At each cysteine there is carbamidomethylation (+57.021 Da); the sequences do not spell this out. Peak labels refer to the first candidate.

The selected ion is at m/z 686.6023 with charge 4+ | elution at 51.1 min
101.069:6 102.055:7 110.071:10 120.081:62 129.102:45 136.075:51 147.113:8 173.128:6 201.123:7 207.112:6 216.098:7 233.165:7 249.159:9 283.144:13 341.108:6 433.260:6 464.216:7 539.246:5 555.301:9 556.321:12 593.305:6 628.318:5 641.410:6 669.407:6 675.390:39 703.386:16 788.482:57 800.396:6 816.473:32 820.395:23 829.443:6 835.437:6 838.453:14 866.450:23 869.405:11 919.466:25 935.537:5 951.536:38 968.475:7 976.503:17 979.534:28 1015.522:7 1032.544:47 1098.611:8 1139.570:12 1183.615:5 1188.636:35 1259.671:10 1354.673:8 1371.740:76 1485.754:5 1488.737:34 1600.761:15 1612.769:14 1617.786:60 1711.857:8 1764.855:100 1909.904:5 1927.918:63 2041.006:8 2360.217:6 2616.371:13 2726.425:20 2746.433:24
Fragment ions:
147.113,y1
464.216,y4
820.395,y7
919.466,y8
1032.544,y9
1188.636,y11
1259.671,y12
1488.737,y14
1617.786,y15
1764.855,y16
1927.918,y17
2041.006,y18
556.321,b5
703.386,b6
816.473,b7
979.534,b8
1612.769,b14
129.102,y1-H2O
1015.522,y9-NH3
1600.761,y15-NH3
800.396,y15-H2O^2
1909.904,y17-H2O
675.390,a6
951.536,a8
102.055,imm(E)
120.081,imm(F)
136.075,imm(Y)
Best candidate: RKDGVFLYFEDNAGVIVNNKGEMK [99%]
Monoisotopic mass: 2742.3799 Da
Backbone bonds with an ion: 14 of 23
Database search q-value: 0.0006
Protein match: Large ribosomal subunit protein uL14 (Rpl23, P62830)
Residues: 90-113
Neutral mass: 2742.380 Da

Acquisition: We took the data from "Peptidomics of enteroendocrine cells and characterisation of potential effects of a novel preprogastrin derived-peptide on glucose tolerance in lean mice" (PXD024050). The material is from Mus musculus. Proteins were subjected to digestion with trypsin. The instrument used was Q Exactive.